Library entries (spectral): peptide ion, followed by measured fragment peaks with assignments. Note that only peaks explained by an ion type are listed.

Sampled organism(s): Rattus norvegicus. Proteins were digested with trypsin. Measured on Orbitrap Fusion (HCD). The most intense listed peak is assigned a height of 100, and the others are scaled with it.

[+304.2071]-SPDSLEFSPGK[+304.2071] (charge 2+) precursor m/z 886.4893
120.081 = 5.35 = immonium F
213.087 = 3.61 = int. PD
300.119 = 5.08 = int. PDS
305.214 = 29.96 = intact tag
330.166 = 2.21 = int. SLE
364.251 = 16.63 = a1+
392.246 = 76.72 = b1+
413.203 = 3.07 = int. PDSL
451.320 = 26.61 = y1+
508.342 = 8.59 = y2+
542.246 = 5.09 = int. PDSLE
604.326 = 29.65 = b3+
605.394 = 100.00 = y3+
663.364 = 1.59 = a4+
689.314 = 1.88 = int. PDSLEF
691.358 = 16.88 = b4+
692.426 = 30.02 = y4+
776.448 = 7.58 = a5+
786.433 = 1.85 = b5-H2O+
804.442 = 10.95 = b5+
839.494 = 16.50 = y5+
877.484 = 3.57 = precursor-H2O++
905.491 = 3.97 = a6+
933.484 = 27.51 = b6+
968.538 = 9.36 = y6+
1052.559 = 5.01 = a7+
1080.552 = 16.60 = b7+
1081.623 = 3.06 = y7+
1139.589 = 4.25 = a8+
1149.573 = 7.38 = b8-H2O+
1167.585 = 18.55 = b8+
1168.652 = 7.47 = y8+
1283.683 = 1.75 = y9+
1321.662 = 1.60 = b10+
1380.732 = 11.82 = y10+
Confidence: 99%